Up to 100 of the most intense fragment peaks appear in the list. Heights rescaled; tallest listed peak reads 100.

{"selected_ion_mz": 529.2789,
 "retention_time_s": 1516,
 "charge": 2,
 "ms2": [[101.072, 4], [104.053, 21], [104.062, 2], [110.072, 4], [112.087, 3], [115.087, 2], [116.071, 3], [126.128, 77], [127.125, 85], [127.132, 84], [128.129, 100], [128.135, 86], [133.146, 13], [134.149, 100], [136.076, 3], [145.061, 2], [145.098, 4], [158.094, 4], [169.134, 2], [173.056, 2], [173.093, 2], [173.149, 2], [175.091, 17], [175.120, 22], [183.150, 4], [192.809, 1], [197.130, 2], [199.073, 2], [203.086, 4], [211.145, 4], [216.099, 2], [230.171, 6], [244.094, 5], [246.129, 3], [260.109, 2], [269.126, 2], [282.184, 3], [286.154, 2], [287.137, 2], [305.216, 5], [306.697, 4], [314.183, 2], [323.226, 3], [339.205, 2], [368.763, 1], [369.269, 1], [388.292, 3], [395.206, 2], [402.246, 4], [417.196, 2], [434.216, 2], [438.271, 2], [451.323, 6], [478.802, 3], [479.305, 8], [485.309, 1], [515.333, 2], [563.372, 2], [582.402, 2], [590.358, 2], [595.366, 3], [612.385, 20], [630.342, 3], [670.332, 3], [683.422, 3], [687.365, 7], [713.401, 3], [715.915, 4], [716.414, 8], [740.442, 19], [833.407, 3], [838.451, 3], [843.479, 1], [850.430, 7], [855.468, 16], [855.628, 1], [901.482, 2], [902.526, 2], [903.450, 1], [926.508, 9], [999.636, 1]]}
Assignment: MADGAPLAGVR (confidence 99%)
PTMs: none; Calculated monoisotopic mass: 1056.5386 Da; Error: +4.4 ppm; Matched intensity: 18%; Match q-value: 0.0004; Source protein: Synaptic vesicle glycoprotein 2A (Sv2a, Q9JIS5); Residues: 113-123; Taxon: Mus musculus; Measured neutral mass: 1056.543 Da; Residues the ladder does not order: A8-V10
Identified fragments:
mz,ion
104.053,imm. M
112.087,imm. R-17
158.094,y(1)-17
175.091,a(2)
175.120,y(1)
203.086,b(2)
306.697,y(6)^2+
314.183,y(3)-17
402.246,y(4)
515.333,y(5)
595.366,y(6)-17
612.385,y(6)
683.422,y(7)
740.442,y(8)
838.451,y(9)-17
855.468,y(9)
926.508,y(10)

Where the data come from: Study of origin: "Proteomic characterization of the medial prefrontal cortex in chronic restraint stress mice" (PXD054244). Source species: Mus musculus. Conditions of this sample: material: medial prefrontal cortex. Digestion protease: trypsin. Mass spectrometer: Orbitrap Fusion Lumos.